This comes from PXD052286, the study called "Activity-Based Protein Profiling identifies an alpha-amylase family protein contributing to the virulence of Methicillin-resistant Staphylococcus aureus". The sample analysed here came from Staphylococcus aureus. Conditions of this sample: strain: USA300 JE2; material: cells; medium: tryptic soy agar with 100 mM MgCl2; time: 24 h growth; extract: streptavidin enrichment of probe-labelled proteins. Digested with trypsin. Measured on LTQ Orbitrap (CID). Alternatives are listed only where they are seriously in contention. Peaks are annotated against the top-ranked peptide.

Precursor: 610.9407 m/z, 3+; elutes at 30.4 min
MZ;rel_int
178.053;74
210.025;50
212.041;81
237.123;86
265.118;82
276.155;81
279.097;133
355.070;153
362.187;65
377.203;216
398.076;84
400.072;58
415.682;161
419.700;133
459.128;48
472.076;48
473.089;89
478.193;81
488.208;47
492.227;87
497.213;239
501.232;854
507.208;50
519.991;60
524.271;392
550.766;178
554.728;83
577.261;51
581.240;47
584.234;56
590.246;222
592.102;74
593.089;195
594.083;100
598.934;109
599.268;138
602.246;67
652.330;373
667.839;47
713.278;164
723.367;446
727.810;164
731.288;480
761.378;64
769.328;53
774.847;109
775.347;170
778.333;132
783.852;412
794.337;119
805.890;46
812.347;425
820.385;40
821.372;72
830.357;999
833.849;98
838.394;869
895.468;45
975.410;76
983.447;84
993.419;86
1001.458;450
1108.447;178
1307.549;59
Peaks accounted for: 276.155 is y2, 377.203 is y3, 524.271 is y4, 652.330 is y5, 723.367 is y6, 362.187 is y6 2+, 838.394 is y7, 419.700 is y7 2+, 1001.458 is y8, 501.232 is y8 2+, 550.766 is y9 2+, 783.852 is y13 2+, 577.261 is y14 3+, 265.118 is b2, 602.246 is b5, 731.288 is b6, 830.357 is b7, 993.419 is b8, 1108.447 is b9, 1307.549 is b11, 820.385 is y7-H2O, 821.372 is y7-NH3, 983.447 is y8-H2O, 492.227 is y8-H2O 2+, 774.847 is y13-H2O 2+, 584.234 is b5-H2O, 713.278 is b6-H2O, 812.347 is b7-H2O, 975.410 is b8-H2O, 237.123 is a2, 279.097 is int. YD, 478.193 is int. YDAQ, 507.208 is int. EVYD, 775.347 is y13-H2O 2+ M+1
Leading candidate: TYSSYEVYDAQFTEK
Assignment confidence: near certain
PTMs: none
Calculated monoisotopic mass: 1829.7996 Da
Precursor error: +0.4 ppm
Backbone bonds with an ion: 11 of 14
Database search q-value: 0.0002
Taxon: Staphylococcus aureus
Neutral mass: 1829.800 Da
Order taken from the database: S3-Y5, E14-K15